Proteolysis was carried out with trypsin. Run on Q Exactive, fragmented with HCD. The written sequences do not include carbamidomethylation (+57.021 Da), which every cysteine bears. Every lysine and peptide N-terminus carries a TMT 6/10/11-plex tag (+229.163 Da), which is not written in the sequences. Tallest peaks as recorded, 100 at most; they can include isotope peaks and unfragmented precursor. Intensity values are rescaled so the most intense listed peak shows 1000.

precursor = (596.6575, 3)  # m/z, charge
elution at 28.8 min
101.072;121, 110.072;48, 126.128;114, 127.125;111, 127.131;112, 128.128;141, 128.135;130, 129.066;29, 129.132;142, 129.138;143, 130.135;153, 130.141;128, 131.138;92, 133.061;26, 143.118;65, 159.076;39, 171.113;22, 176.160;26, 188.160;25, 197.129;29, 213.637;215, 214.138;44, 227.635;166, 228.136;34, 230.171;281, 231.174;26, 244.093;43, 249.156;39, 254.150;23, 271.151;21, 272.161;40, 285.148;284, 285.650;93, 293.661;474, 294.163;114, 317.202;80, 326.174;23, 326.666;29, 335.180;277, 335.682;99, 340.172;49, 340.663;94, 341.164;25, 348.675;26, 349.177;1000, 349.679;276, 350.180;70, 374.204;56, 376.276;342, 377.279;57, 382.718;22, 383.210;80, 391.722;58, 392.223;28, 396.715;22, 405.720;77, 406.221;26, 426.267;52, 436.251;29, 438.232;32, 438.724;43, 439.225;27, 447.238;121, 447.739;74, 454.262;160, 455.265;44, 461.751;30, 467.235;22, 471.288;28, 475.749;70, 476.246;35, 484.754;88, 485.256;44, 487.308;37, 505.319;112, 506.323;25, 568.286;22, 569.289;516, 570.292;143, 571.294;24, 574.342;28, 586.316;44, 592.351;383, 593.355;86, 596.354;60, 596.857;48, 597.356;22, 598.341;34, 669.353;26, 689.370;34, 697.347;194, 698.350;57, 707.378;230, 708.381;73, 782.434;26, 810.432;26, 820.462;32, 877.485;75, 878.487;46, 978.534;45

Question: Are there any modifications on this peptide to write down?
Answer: No reportable modification.

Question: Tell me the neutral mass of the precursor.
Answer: First m/z − 1.00728, then × 3: 1786.951 Da.

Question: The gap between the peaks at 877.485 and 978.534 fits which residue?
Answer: Observed 101.049, residue mass 101.048, matched to threonine (T).

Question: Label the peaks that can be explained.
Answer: 349.177 -> b4^2+, 569.289 -> b3, 592.351 -> y3, 376.276 -> y1, 285.148 -> b3^2+, 230.171 -> tag ion, 349.679 -> b4^2+ isotope, 707.378 -> y4, 697.347 -> b4, 227.635 -> b2^2+, 454.262 -> b2, 130.135 -> reporter ion, 129.138 -> reporter ion, 570.292 -> b3 isotope, 129.132 -> reporter ion, 128.128 -> reporter ion, 128.135 -> reporter ion, 130.141 -> reporter ion, 447.238 -> b6-18^2+, 101.072 -> imm(Q), 126.128 -> reporter ion, 127.131 -> reporter ion, 505.319 -> y2, 127.125 -> reporter ion, 340.663 -> b4-17^2+, 285.650 -> b3^2+ isotope, 131.138 -> reporter ion, 484.754 -> b7^2+, 593.355 -> y3 isotope, 317.202 -> b1, 405.720 -> b5^2+, 877.485 -> y6, 447.739 -> b6-18^2+ isotope, 708.381 -> y4 isotope, 475.749 -> b7-18^2+, 350.180 -> b4^2+ 2nd isotope, 143.118 -> int GL-28, 377.279 -> y1 isotope, 698.350 -> b4 isotope, 426.267 -> a2, 340.172 -> b4-18^2+, 110.072 -> imm(H), 878.487 -> y6 isotope, 978.534 -> y7, 485.256 -> b7^2+ isotope, 455.265 -> b2 isotope, 244.093 -> int DQ, 272.161 -> int LTG, 159.076 -> int TG, 487.308 -> y2-18, 476.246 -> b7-18^2+ isotope, 689.370 -> y4-18, 228.136 -> b2^2+ isotope, 820.462 -> y5, 436.251 -> b2-18, 574.342 -> y3-18, 782.434 -> a5, 669.353 -> a4, 406.221 -> b5^2+ isotope, 231.174 -> tag ion isotope, 810.432 -> b5, 341.164 -> b4-17^2+ isotope, 506.323 -> y2 isotope, 571.294 -> b3 2nd isotope, 254.150 -> int LTG-18, 396.715 -> b5-18^2+, 171.113 -> int GL

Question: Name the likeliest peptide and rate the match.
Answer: {"SHDQLTGLDSEK": "99%"}